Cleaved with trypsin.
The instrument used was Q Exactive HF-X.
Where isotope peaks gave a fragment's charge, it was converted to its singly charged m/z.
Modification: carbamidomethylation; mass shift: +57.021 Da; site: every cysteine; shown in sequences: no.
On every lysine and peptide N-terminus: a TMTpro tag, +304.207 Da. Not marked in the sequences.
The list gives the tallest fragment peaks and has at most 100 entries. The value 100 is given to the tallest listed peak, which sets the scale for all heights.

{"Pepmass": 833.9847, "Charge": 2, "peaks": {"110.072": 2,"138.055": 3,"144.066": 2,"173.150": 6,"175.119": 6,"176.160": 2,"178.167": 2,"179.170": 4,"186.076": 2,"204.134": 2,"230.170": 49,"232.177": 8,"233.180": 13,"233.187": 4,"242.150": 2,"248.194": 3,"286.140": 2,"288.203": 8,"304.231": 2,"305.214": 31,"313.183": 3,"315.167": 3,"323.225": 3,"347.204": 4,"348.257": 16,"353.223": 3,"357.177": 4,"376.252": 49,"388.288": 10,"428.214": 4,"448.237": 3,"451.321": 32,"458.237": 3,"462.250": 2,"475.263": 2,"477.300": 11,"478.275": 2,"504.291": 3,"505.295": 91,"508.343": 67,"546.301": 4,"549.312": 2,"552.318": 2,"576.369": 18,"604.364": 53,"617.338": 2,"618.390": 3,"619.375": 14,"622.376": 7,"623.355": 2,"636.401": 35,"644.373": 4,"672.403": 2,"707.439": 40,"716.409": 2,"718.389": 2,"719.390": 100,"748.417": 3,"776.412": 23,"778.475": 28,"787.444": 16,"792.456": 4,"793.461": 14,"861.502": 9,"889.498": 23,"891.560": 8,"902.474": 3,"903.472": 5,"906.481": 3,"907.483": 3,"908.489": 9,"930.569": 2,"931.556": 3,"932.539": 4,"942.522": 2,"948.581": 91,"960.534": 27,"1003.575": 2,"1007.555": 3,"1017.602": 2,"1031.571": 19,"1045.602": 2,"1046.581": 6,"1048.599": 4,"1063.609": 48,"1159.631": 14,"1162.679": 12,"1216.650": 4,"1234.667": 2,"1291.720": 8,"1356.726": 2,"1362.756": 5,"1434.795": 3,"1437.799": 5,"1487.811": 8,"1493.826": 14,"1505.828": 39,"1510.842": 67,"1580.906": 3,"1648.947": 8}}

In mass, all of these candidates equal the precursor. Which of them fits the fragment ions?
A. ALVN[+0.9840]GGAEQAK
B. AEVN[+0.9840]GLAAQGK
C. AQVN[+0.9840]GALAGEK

Selected: B, AEVN[+0.9840]GLAAQGK. For the b and y ions, the match counts are 4 for A, 20 for B and 4 for C.

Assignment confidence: very high, 99%
Identified fragments: 451.321 [y1], 508.343 [y2], 636.401 [y3], 707.439 [y4], 778.475 [y5], 891.560 [y6], 948.581 [y7], 1063.609 [y8], 1162.679 [y9], 1291.720 [y10], 376.252 [b1], 505.295 [b2], 604.364 [b3], 719.390 [b4], 776.412 [b5], 889.498 [b6], 960.534 [b7], 1031.571 [b8], 1159.631 [b9], 1216.650 [b10], 618.390 [y3-H2O], 619.375 [y3-NH3], 931.556 [y7-NH3], 1046.581 [y8-NH3], 942.522 [b7-H2O], 348.257 [a1], 477.300 [a2], 576.369 [a3], 748.417 [a5], 861.502 [a6], 932.539 [a7], 1003.575 [a8], 242.150 [internal-GLA], 286.140 [internal-N[+0.9840]GL], 357.177 [internal-N[+0.9840]GLA], 305.214 [tag ion]